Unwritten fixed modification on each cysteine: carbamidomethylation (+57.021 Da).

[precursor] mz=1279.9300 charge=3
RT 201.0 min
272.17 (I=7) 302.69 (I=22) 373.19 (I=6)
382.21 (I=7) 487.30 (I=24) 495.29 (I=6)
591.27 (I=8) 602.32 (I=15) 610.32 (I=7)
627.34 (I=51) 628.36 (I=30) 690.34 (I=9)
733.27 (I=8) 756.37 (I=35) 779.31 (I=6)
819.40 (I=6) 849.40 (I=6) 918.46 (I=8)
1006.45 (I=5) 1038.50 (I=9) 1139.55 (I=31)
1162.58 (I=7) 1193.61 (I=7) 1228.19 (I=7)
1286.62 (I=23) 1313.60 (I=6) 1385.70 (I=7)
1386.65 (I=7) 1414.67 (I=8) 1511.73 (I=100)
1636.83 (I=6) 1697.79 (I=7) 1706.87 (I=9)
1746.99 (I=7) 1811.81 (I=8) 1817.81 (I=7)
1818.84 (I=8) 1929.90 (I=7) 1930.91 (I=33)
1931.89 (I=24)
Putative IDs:
#1 IYEGQVEVTGDEYNVESIDGQPGAFTCYLDAGLAR at M+1 - 65%
#2 IYEGQVEVTGDEYNVESIDGQ[+0.9840]PGAFTCYLDAGLAR - 20%
Measured neutral mass: 3836.768 Da (M+1 peak)
Fragment annotation (first sequence):
487.30 → y(5)
591.27 → b(5)
602.32 → y(6)
690.34 → b(6)
756.37 → y(14) 2+
819.40 → b(7)
918.46 → b(8)
1038.50 → y(9)
1139.55 → y(10)
1286.62 → y(11)
1414.67 → y(13)
1511.73 → y(14)
1811.81 → y(17)

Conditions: The origin of the sample is Homo sapiens. Conditions of this sample: strain: OVISE; material: cultured cells; genotype: ARID1A mutant with tet-inducible wild-type ARID1A; treatment: doxycycline (ARID1A induction); dose: 1 µg/ml; time: 96 h; medium: RPMI 1640 with 10% fetal calf serum. Enzyme: trypsin. The experiment used HCD for fragmentation.